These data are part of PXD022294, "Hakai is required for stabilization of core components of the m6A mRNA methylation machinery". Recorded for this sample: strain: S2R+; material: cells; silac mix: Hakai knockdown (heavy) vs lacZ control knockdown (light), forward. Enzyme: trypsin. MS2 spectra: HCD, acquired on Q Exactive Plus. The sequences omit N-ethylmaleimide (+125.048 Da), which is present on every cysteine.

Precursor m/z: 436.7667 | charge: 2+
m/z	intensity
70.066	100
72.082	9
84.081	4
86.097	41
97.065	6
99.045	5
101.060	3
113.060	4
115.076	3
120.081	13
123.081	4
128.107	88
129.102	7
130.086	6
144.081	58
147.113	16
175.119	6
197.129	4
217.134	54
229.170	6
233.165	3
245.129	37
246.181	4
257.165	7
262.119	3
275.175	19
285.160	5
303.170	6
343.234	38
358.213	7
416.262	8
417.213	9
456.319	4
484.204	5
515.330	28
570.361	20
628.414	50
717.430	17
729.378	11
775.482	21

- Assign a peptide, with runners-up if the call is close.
  [Acetyl]-LFNIPVK (0.90)

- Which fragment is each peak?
    147.113 y1
  246.181 y2
  343.234 y3
  456.319 y4
  570.361 y5
  717.430 y6
  303.170 b2
  417.213 b3
  129.102 y1-H2O
  130.086 y1-NH3
  285.160 b2-H2O
  128.107 a1
  275.175 a2
  197.129 PV internal
  262.119 FN internal
  70.066 Imm-P
  72.082 Imm-V
  84.081 Imm-K-NH3
  86.097 Imm-L/I
  120.081 Imm-F

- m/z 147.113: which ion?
  The peak at m/z 147.113 belongs to y1, i.e. the last residue (K), charge 1+.